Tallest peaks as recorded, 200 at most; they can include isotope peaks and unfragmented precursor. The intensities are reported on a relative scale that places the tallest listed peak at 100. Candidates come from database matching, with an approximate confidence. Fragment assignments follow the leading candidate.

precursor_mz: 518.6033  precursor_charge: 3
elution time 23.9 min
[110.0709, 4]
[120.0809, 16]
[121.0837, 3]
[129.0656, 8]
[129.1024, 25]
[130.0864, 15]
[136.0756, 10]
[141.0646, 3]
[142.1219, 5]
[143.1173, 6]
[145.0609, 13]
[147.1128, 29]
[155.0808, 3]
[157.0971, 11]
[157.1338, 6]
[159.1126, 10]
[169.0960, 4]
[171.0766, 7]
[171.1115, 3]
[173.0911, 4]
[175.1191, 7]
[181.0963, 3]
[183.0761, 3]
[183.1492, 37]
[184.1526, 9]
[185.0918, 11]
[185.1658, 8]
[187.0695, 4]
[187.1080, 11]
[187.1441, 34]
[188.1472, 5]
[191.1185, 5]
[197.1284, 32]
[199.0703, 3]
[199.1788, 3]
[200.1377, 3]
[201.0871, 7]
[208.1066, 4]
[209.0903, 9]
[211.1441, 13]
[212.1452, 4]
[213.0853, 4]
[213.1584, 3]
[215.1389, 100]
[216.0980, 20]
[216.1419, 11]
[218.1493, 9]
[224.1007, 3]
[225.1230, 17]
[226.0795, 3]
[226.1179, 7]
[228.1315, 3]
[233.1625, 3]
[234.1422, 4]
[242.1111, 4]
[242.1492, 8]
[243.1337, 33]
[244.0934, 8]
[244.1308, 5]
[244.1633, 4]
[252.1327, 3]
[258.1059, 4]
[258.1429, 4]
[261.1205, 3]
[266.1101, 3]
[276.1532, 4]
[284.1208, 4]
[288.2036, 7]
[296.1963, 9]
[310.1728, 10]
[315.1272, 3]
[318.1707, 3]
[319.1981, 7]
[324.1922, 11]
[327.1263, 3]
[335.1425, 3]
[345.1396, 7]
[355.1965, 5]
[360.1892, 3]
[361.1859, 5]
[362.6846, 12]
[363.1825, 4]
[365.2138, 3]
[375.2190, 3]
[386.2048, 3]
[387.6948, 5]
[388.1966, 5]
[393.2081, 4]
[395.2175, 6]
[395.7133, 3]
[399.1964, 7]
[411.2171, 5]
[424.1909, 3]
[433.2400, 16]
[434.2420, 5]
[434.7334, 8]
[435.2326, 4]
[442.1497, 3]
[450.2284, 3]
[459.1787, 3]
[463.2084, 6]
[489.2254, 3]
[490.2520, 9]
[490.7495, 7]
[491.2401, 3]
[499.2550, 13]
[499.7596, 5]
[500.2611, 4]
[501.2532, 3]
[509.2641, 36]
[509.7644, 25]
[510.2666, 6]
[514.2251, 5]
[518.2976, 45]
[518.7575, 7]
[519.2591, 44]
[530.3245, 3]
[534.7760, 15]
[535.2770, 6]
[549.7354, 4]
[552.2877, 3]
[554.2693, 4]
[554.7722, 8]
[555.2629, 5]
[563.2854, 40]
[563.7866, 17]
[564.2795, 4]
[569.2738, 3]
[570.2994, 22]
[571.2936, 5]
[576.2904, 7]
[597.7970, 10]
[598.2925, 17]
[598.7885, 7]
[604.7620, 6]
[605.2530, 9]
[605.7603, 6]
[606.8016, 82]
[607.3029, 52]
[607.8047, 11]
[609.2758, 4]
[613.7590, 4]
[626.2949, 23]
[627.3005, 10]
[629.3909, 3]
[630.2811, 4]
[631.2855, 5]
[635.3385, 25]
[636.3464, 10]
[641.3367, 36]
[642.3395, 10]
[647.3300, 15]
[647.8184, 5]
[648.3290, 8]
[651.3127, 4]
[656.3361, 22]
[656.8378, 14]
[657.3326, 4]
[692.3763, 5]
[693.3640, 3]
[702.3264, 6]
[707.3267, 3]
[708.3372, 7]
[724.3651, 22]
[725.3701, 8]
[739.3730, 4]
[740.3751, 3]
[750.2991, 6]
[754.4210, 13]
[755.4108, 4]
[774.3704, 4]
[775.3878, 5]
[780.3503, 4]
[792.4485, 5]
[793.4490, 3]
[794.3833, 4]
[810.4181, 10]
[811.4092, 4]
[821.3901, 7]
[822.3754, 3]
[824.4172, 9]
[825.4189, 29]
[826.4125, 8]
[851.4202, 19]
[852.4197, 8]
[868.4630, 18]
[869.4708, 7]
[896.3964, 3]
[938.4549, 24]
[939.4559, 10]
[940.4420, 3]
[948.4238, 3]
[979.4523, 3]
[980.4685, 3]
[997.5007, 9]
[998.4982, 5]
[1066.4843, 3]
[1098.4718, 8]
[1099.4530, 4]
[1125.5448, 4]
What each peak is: 147.11 y1, 218.15 y2, 319.20 y3, 433.24 y4, 570.30 y5, 641.34 y6, 754.42 y7, 868.46 y8, 434.73 y8++, 997.50 y9, 499.26 y9++, 534.78 y10++, 563.29 y11++, 606.80 y12++, 656.34 y13++, 243.13 b2, 129.10 y1-H2O, 130.09 y1-NH3, 200.14 y2-H2O, 552.29 y5-H2O, 490.25 y9-H2O++, 554.77 y11-NH3++, 597.80 y12-H2O++, 598.29 y12-NH3++, 647.33 y13-H2O++, 647.82 y13-NH3++, 225.12 b2-H2O, 324.19 b3-H2O, 215.14 a2, 129.07 internal-GA, 145.06 internal-SG, 155.08 internal-TA-H2O, 159.11 internal-VS-CO, 169.10 internal-VS-H2O, 173.09 internal-TA, 183.08 internal-AE-H2O, 185.17 internal-LV-CO, 187.11 internal-VS, 201.09 internal-AE, 213.16 internal-LV, 216.10 internal-NT, 226.12 internal-VSG-H2O, 244.09 internal-EN, 244.13 internal-VSG, 258.11 internal-GAE, 315.13 internal-AEN, 345.14 internal-SGAE, 424.19 internal-AHNT, 110.07 immonium H, 216.14 a2 iso1, 434.24 y4 iso1, 435.23 y8++ iso1, 490.75 y9-H2O++ iso1, 499.76 y9++ iso1, 500.26 y9++ iso2, 535.28 y10++ iso1, 563.79 y11++ iso1, 598.79 y12-NH3++ iso1, 607.30 y12++ iso1, 607.80 y12++ iso2, 642.34 y6 iso1, 656.84 y13++ iso1, 869.47 y8 iso1, 998.50 y9 iso1
Best hit: ELVSGAENLAHNTAK (0.99)
Share of listed intensity explained: 47%; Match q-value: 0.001; Taxon: Psylliodes chrysocephalus; Precursor neutral mass: 1552.788 Da

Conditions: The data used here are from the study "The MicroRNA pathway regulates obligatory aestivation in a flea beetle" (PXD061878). The specimen is from Psylliodes chrysocephalus. The digest was prepared with trypsin. Peptides were fragmented with HCD and the spectra were recorded on Q Exactive.